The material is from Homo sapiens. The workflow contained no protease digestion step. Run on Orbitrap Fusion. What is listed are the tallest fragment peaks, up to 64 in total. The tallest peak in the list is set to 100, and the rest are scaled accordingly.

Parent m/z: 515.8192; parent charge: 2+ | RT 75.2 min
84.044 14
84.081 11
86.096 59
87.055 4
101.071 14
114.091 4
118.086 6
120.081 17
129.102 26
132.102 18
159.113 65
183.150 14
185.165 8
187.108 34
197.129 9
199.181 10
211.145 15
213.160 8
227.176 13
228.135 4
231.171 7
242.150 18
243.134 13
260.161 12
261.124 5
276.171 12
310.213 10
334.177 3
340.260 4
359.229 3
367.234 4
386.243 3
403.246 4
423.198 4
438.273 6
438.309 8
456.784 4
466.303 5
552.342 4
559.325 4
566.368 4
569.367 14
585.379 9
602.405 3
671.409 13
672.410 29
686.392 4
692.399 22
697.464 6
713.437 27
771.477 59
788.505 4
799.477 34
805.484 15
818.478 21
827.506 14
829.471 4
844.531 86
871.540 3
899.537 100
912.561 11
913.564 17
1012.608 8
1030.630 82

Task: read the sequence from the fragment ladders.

The precursor m/z of 515.8192 at charge 2+ translates to a neutral mass of 1029.624 Da.

y series from the C-terminal end, starting value H2O + H+ (19.018):
y1 132.102: +113.084 = L/I
y2 260.161: +128.059 = Q
y3 359.229: +99.068 = V
y5 569.367: +210.138 = a gap that may be L/I + P (this step gives no order)
y6 697.464: +128.097 = K
y7 844.531: +147.067 = F
End of the y ladder to MH+: 186.10 = a gap that may be S + V (this step gives no order)

b ladder, read from the N-terminal end, beginning with a proton (1.007):
b2 187.108: +186.101 = a gap that may be S + V (this step gives no order)
b3 334.177: +147.069 = F
b5 559.325: +225.148 = a gap that may be K + P (this step gives no order)
b6 672.410: +113.085 = L/I
b7 771.477: +99.067 = V
b8 899.537: +128.060 = Q
Spacing between the final b ion and MH+ minus water: 113.08 = L/I

b 559.325 plus y 569.367 differs from the neutral mass plus two protons by 97.05 = P

What the steps support is <gap 186.101>FKPLVQL; they leave the rest open. I and L are not distinguished.

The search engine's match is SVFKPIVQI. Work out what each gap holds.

Gap 186.101 -> SV (186.100)
Calculated mass 1029.622 Da; observed 1029.624 Da.

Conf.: almost certain
Labelled peaks: imm(Q-17) (84.044); imm(K-17) (84.081); imm(L/I) (86.096); imm(Q) (101.071); y1-18 (114.091); imm(F) (120.081); y1 (132.102); a2 (159.113); int PI-28 (183.150); int IV-28 (185.165); b2 (187.108); int PI (211.145); int IV (213.160); int VQ (228.135); y2-18 (242.150); y2-17 (243.134); y2 (260.161); int FK (276.171); int PIV (310.213); b3 (334.177); y3 (359.229); b7^2 (386.243); int PIVQ (438.273); int KPIV (438.309); y5-17 (552.342); b5 (559.325); y5 (569.367); b6 (672.410); y6 (697.464); b7 (771.477); y7-17 (827.506); y7 (844.531); a8 (871.540); b8 (899.537); precursor (1030.630)